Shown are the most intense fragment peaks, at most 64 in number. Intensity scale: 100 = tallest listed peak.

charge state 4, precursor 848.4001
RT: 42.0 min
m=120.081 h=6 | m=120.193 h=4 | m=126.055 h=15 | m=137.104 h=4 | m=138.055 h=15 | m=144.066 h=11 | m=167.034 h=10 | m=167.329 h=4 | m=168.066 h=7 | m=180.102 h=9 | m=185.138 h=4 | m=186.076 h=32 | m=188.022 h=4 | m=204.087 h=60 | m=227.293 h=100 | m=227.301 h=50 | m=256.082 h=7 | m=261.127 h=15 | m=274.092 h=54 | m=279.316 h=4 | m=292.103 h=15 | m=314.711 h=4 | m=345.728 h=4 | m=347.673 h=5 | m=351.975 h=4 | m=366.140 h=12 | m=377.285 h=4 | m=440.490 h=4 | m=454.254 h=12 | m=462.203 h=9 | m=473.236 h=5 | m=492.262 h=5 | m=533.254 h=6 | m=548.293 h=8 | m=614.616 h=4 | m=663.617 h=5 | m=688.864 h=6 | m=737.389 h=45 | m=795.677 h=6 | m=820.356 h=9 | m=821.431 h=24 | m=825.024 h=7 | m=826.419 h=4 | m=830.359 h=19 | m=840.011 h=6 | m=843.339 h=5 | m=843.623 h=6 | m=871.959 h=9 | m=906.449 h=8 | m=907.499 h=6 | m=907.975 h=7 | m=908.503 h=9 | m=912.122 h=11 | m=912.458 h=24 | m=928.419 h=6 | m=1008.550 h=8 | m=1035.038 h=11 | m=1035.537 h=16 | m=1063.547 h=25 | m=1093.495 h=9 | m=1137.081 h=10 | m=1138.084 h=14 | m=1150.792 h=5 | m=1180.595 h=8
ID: IM(ox)NSFGPSAATPAPPGVDTPPPSRPEK, carrying O-linked sugar of composition HexNAc1Hex1NeuAc1 (+656.228 Da) at an undetermined site, 90%
Interpreted peaks: immonium F 120.081, HexNAc fragment 138.055, HexNAc fragment 144.066, HexNAc-2H2O 168.066, HexNAc-H2O 186.076, HexNAc 204.087, b2 261.127, NeuAc-H2O 274.092, NeuAc 292.103, HexHexNAc 366.140, y8^2 454.254, b4 462.203, y13^2 688.864, y14^2 737.389, y16^2 821.431, y17^2 871.959, y8 907.499, Y0^3 912.122, Y0^3 isotope 912.458, y9 1008.550, y21^2 1035.038, y21^2 isotope 1035.537, y22^2 1063.547, b11 1093.495, y23^2 1137.081, y24^2 1180.595

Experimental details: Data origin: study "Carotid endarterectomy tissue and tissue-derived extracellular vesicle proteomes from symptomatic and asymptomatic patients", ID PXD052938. The biological material was derived from Homo sapiens. Enzyme used for proteolysis: trypsin. Instrument = Orbitrap Exploris 480; fragmentation = HCD.